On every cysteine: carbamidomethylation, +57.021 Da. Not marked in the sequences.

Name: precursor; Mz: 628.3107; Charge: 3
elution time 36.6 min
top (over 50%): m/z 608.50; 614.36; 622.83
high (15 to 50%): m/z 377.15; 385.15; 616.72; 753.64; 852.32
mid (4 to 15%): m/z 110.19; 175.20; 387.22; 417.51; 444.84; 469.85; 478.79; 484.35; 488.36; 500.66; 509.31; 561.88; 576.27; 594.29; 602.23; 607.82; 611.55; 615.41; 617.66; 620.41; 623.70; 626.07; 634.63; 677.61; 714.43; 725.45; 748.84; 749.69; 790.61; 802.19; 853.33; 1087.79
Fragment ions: immonium H (110.19), y1 (175.20), y3 (417.51), y8^2+ (484.35), y4 (488.36), b8^2+ (509.31), y5 (616.72), y5 13C (617.66), b10^2+ (634.63), y6 (753.64), b13^2+ (790.61), y14^2+ (852.32)
Call: (+43.01)-HTGREYETIHQALER - moderate
Observed mass: 1881.910 Da

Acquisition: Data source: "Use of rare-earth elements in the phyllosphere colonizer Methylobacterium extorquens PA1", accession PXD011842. The biological material was derived from Methylorubrum extorquens PA1. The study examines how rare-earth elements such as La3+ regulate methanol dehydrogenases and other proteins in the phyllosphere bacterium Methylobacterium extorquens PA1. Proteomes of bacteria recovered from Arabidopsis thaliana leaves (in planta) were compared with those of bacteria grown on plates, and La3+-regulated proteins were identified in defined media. Sample conditions: strain: PA1; material: bacterial cells. The protease here was trypsin. Acquired on Orbitrap Fusion with HCD. Fragment masses are of low resolution, good to about 0.5 m/z.